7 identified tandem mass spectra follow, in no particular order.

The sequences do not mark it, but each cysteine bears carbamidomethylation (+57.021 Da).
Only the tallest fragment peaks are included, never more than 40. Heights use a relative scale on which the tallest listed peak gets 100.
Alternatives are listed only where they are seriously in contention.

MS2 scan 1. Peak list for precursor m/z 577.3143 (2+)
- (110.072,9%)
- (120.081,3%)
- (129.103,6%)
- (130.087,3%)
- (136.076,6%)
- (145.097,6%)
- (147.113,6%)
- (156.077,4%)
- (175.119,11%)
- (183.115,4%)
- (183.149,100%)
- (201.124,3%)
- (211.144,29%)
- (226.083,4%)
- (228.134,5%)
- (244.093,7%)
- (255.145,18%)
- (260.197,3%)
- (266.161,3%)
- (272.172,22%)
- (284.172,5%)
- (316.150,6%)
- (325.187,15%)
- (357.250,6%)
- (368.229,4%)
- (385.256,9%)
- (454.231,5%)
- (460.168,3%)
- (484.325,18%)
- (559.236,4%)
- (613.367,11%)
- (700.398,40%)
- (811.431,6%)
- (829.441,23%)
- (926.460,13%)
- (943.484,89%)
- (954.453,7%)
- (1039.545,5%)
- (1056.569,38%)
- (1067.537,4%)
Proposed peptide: PLNESEVLPR (0.99)
Monoisotopic mass: 1152.6139 Da; Intensity explained: 85%; Backbone bonds with an ion: 9 of 9
What each peak is:
m/z 175.119: y1
m/z 183.149: a2
m/z 211.144: b2
m/z 226.083: int(NE-H2O)
m/z 228.134: int(LN)
m/z 244.093: int(NE)
m/z 255.145: y2-NH3
m/z 272.172: y2
m/z 316.150: int(SEV)
m/z 325.187: b3
m/z 368.229: y3-NH3
m/z 385.256: y3
m/z 454.231: b4
m/z 460.168: int(NESE)
m/z 484.325: y4
m/z 613.367: y5
m/z 700.398: y6
m/z 811.431: y7-H2O
m/z 829.441: y7
m/z 926.460: y8-NH3
m/z 943.484: y8
m/z 1039.545: y9-NH3
m/z 1056.569: y9

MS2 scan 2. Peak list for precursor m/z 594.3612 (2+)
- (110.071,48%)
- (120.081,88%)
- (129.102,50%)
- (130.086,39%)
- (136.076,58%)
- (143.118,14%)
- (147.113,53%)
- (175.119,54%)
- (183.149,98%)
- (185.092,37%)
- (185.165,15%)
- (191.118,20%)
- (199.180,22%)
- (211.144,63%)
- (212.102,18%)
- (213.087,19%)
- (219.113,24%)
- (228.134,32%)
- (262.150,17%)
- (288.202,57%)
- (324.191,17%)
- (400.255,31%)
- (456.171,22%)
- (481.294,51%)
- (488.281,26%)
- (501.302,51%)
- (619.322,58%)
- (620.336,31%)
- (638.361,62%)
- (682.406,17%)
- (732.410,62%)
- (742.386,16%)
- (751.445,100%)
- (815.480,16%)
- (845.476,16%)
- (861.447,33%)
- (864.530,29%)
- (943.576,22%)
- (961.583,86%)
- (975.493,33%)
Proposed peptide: [Formyl]-VVPIIHTGPVK (0.85) or other (0.15)
Monoisotopic mass: 1186.7074 Da; Intensity explained: 40%; Backbone bonds with an ion: 7 of 10
What each peak is:
m/z 110.071: imm(H)
m/z 129.102: y1-H2O
m/z 130.086: y1-NH3
m/z 147.113: y1
m/z 324.191: b3
m/z 400.255: y4
m/z 481.294: y9^2
m/z 501.302: y5
m/z 638.361: y6
m/z 751.445: y7
m/z 864.530: y8
m/z 943.576: y9-H2O
m/z 961.583: y9

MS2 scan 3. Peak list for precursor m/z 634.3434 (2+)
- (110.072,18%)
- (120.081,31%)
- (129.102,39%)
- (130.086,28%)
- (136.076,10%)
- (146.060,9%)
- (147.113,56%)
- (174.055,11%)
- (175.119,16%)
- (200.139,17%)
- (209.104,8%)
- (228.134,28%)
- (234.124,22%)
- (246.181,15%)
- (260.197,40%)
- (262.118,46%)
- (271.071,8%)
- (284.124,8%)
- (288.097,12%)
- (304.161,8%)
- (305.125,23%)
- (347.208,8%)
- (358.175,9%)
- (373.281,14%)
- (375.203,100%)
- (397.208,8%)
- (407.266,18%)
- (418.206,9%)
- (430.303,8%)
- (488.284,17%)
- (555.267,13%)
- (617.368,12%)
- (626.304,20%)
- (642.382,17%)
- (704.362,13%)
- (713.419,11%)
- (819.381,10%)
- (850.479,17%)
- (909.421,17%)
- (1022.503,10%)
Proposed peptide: NW[Trp->Kynurenin]IHAPDALVK (0.90)
Monoisotopic mass: 1266.6721 Da; Intensity explained: 42%; Backbone bonds with an ion: 8 of 10
What each peak is:
m/z 110.072: imm(H)
m/z 129.102: y1-H2O
m/z 130.086: y1-NH3
m/z 147.113: y1
m/z 246.181: y2
m/z 284.124: int(APD)
m/z 288.097: b2-NH3
m/z 305.125: b2
m/z 397.208: int(PDAL)
m/z 418.206: b3
m/z 430.303: y4
m/z 555.267: b4
m/z 626.304: b5
m/z 642.382: y6
m/z 713.419: y7
m/z 850.479: y8
m/z 909.421: b8
m/z 1022.503: b9

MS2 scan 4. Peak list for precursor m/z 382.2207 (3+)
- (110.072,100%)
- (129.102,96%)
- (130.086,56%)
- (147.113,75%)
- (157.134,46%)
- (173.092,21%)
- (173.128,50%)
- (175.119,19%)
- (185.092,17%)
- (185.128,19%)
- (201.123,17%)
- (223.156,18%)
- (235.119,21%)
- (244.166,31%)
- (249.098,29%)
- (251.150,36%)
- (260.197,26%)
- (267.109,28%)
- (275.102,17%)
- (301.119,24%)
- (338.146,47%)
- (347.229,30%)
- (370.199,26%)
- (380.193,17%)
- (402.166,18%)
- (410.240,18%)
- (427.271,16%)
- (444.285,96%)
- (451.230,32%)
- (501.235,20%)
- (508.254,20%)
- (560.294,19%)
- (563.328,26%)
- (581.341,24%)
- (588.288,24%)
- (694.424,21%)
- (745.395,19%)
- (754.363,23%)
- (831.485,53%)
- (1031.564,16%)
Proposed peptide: LAEHLHPSLK (0.99)
Monoisotopic mass: 1143.6400 Da; Intensity explained: 76%; Backbone bonds with an ion: 9 of 9; Specificity: one end was not made by the enzyme
What each peak is:
m/z 110.072: imm(H)
m/z 129.102: y1-H2O
m/z 130.086: y1-NH3
m/z 147.113: y1
m/z 157.134: a2
m/z 173.128: int(SL-CO)
m/z 185.092: int(PS)
m/z 185.128: b2
m/z 201.123: int(SL)
m/z 223.156: int(HL-CO)
m/z 235.119: int(HP)
m/z 249.098: int(EH-H2O)
m/z 251.150: int(HL)
m/z 260.197: y2
m/z 267.109: int(EH)
m/z 338.146: int(AEH)
m/z 347.229: y3
m/z 380.193: int(EHL)
m/z 444.285: y4
m/z 451.230: b4
m/z 563.328: y5-H2O
m/z 581.341: y5
m/z 694.424: y6
m/z 831.485: y7
m/z 1031.564: y9

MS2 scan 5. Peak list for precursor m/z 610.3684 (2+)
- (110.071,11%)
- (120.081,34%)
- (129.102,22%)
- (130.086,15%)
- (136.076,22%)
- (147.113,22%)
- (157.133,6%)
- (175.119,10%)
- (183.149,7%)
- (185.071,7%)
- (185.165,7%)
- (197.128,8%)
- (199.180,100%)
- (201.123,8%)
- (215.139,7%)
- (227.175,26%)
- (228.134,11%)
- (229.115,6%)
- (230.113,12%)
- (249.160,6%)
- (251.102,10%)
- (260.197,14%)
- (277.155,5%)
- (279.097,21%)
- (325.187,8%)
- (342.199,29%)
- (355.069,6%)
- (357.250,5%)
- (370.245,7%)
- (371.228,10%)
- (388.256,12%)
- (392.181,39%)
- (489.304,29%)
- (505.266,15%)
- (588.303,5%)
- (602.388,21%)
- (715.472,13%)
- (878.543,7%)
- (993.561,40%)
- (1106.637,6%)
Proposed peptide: IIDYLLTQLK (0.99)
Monoisotopic mass: 1218.7224 Da; Intensity explained: 80%; Backbone bonds with an ion: 9 of 9; Specificity: one end was not made by the enzyme
What each peak is:
m/z 129.102: y1-H2O
m/z 130.086: y1-NH3
m/z 136.076: imm(Y)
m/z 147.113: y1
m/z 197.128: int(LT-H2O)
m/z 199.180: a2
m/z 215.139: int(LT)
m/z 227.175: b2
m/z 230.113: int(TQ)
m/z 249.160: int(YL-CO)
m/z 251.102: int(DY-CO)
m/z 260.197: y2
m/z 277.155: int(YL)
m/z 279.097: int(DY)
m/z 342.199: b3
m/z 370.245: y3-H2O
m/z 371.228: y3-NH3
m/z 388.256: y3
m/z 392.181: int(IDY)
m/z 489.304: y4
m/z 505.266: b4
m/z 602.388: y5
m/z 715.472: y6
m/z 878.543: y7
m/z 993.561: y8
m/z 1106.637: y9

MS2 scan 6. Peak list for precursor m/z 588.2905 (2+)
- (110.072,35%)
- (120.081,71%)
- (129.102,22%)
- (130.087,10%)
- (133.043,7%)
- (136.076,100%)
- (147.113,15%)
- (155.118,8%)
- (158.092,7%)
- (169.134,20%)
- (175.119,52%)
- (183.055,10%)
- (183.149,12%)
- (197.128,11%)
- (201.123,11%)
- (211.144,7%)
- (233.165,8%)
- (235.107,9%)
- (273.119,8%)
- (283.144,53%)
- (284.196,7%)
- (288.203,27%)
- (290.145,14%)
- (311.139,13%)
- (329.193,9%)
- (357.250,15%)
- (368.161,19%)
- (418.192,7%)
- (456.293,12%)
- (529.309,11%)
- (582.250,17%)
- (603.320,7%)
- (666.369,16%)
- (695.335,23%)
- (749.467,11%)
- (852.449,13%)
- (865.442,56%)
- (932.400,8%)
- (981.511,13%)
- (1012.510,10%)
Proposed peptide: YFGLLYEDR (0.99)
Monoisotopic mass: 1174.5659 Da; Intensity explained: 57%; Backbone bonds with an ion: 7 of 8; Specificity: one end was not made by the enzyme
What each peak is:
m/z 120.081: imm(F)
m/z 136.076: imm(Y)
m/z 158.092: y1-NH3
m/z 175.119: y1
m/z 273.119: y2-NH3
m/z 283.144: a2
m/z 284.196: int(GLL)
m/z 290.145: y2
m/z 311.139: b2
m/z 368.161: b3
m/z 582.250: y4
m/z 695.335: y5
m/z 865.442: y7
m/z 1012.510: y8

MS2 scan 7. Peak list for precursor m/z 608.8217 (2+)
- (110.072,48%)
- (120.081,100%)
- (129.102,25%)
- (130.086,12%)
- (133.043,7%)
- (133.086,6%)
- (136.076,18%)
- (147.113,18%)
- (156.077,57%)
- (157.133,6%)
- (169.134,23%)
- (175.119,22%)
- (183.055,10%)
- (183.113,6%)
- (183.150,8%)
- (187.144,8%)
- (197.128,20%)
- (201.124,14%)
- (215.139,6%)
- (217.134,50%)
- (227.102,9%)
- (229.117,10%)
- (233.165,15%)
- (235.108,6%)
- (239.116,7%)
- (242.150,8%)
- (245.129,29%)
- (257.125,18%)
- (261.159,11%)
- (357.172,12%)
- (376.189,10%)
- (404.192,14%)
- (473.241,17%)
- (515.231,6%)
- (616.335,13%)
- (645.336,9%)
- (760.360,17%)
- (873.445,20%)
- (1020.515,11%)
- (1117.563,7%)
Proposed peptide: VPFLDIQFTH (0.99)
Monoisotopic mass: 1215.6288 Da; Intensity explained: 72%; Backbone bonds with an ion: 8 of 9; Specificity: one end was not made by the enzyme
What each peak is:
m/z 110.072: imm(H)
m/z 120.081: imm(F)
m/z 156.077: y1
m/z 169.134: a2
m/z 197.128: b2
m/z 201.124: int(LD-CO)
m/z 217.134: int(PF-CO)
m/z 229.117: int(LD)
m/z 233.165: int(FL-CO)
m/z 239.116: y2-H2O
m/z 242.150: int(IQ)
m/z 245.129: int(PF)
m/z 257.125: y2
m/z 261.159: int(FL)
m/z 376.189: int(FLD)
m/z 404.192: y3
m/z 473.241: int(PFLD)
m/z 645.336: y5
m/z 760.360: y6
m/z 873.445: y7
m/z 1020.515: y8
m/z 1117.563: y9

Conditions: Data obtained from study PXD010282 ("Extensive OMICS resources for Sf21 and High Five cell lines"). The study's record names Spodoptera frugiperda and Trichoplusia ni. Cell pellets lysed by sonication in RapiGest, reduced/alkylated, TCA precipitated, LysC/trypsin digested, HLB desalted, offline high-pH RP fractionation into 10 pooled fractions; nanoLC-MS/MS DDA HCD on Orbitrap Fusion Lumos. Peptides were produced with trypsin as the protease. Where isotope peaks gave a fragment's charge, it was converted to its singly charged m/z.